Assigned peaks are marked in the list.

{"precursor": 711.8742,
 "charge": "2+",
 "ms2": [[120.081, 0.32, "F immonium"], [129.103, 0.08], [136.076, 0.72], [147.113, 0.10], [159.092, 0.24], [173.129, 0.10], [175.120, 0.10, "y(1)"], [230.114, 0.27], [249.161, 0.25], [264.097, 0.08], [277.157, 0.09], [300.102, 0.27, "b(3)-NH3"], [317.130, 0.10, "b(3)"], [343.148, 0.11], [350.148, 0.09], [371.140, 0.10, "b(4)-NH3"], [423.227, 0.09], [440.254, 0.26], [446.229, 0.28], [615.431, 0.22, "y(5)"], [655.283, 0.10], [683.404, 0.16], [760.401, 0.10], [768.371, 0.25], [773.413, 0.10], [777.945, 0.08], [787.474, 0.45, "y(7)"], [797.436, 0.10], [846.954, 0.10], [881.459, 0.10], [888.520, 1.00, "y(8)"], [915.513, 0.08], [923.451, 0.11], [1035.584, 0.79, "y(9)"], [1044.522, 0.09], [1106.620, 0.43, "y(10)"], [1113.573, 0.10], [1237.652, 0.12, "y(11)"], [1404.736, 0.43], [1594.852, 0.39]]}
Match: QGMAFTGDTLLIR (very high)
Mods: none | Theoretical neutral mass: 1421.7337 Da | Error: +0.1 ppm | Explained intensity: 44% | Bond coverage: 7 of 12 | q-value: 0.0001 | Protein match: Persulfide dioxygenase ETHE1, mitochondrial (LOC113495810, A0A7E5VQF9) | Observed mass: 1421.734 Da | Residues the ladder does not order: Q1-G2, G7-D8, T9-I12

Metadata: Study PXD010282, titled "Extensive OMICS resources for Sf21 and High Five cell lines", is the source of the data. The study's record names Spodoptera frugiperda and Trichoplusia ni. Sample conditions: strain: High Five; material: cells; extract: tryptic peptides, high pH reversed-phase prefractionated; method: MaxQuant Andromeda peak list, HCD FTMS. The enzyme used for digestion was trypsin. Where isotope peaks gave a fragment's charge, it was converted to its singly charged m/z.